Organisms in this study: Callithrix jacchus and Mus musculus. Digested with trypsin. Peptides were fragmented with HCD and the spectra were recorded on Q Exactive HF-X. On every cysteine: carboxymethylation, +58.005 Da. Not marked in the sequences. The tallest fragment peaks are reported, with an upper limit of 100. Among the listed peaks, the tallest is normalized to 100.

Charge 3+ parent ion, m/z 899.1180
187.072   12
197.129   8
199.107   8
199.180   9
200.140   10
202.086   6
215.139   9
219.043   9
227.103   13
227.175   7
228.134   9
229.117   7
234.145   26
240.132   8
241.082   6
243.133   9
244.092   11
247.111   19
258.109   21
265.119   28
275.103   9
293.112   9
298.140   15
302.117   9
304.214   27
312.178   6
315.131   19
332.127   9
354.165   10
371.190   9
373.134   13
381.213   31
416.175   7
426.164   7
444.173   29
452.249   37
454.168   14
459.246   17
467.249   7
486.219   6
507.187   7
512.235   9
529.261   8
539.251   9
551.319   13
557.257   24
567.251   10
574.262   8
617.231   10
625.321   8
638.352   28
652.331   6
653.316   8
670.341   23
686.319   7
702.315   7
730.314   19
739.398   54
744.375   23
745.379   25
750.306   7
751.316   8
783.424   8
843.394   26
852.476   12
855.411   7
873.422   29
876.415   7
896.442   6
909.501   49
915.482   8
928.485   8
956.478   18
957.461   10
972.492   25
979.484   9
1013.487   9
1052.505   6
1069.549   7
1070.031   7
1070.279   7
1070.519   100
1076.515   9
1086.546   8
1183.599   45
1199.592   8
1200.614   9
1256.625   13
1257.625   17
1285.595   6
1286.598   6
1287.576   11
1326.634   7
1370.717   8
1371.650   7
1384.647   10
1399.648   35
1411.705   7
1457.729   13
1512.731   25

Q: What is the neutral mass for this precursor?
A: Result 2694.332 Da; calc: (m/z − 1.00728) × 3.

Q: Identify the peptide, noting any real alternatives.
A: ADQELLLYSHDNIICGITSVAFSK
Confidence in the match: very high, 99%

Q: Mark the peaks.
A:
  234.145 y2 +SK
  381.213 y3 +F
  452.249 y4 +A
  551.319 y5 +V
  638.352 y6 +S
  739.398 y7 +T
  852.476 y8 +I
  909.501 y9 +G
  1070.519 y10 +C
  1183.599 y11 +I
  187.072 b2 +AD
  315.131 b3 +Q
  444.173 b4 +E
  557.257 b5 +L
  670.341 b6 +L
  783.424 b7 +L
  1285.595 b11
  1399.648 b12 +N
  1512.731 b13 +I
  1052.505 y10-H2O
  426.164 b4-H2O
  539.251 b5-H2O
  652.331 b6-H2O
  653.316 b6-NH3
  928.485 b8-H2O
  416.175 a4
  529.261 a5
  1371.650 a12
  197.129 internal IT-H2O
  199.180 internal LL-CO
  200.140 internal NI-CO
  215.139 internal IT
  219.043 internal CG
  227.175 internal LL
  228.134 internal NI
  243.133 internal EL
  244.092 internal DQ
  247.111 internal IC-CO
  258.109 internal QE
  275.103 internal IC
  332.127 internal ICG
  371.190 internal QEL
  373.134 internal DQE
  454.168 internal SHDN
  486.219 internal DQEL
  1286.598 b11 iso1